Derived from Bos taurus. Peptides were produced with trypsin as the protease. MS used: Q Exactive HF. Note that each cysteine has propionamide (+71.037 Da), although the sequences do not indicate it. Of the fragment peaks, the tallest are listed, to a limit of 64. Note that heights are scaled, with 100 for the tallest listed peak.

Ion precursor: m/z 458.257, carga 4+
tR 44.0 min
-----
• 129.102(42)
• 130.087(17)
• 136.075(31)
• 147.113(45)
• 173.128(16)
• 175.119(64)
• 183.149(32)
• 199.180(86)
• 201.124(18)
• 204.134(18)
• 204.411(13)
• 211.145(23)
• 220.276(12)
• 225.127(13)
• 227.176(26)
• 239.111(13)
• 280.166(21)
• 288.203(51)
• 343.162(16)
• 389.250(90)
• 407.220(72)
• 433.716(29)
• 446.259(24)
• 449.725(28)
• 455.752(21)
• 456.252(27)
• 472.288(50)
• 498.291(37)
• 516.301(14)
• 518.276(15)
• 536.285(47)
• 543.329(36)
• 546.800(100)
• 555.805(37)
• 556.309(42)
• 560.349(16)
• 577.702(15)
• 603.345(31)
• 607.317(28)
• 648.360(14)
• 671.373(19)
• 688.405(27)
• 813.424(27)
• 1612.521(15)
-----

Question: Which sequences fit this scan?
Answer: LLHTPHNPISLAM[Oxidation]TLR
Confidence: 99%
Other contenders: -

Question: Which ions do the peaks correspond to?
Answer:
internal IS-CO 173.128
y1 175.119
internal PI-CO 183.149
a2 199.180
internal IS 201.124
internal PI 211.145
b2 227.176
internal HT 239.111
y2 288.203
y3 389.250
b7 2+ 407.220
b8 2+ 455.752
y4-CH4SO 472.288
y4-H2O 518.276
y4 536.285
b10-H2O 2+ 546.800
b10 2+ 555.805
b10 2+ M+1 556.309
b11-H2O 2+ 603.345
y5 607.317
b7 813.424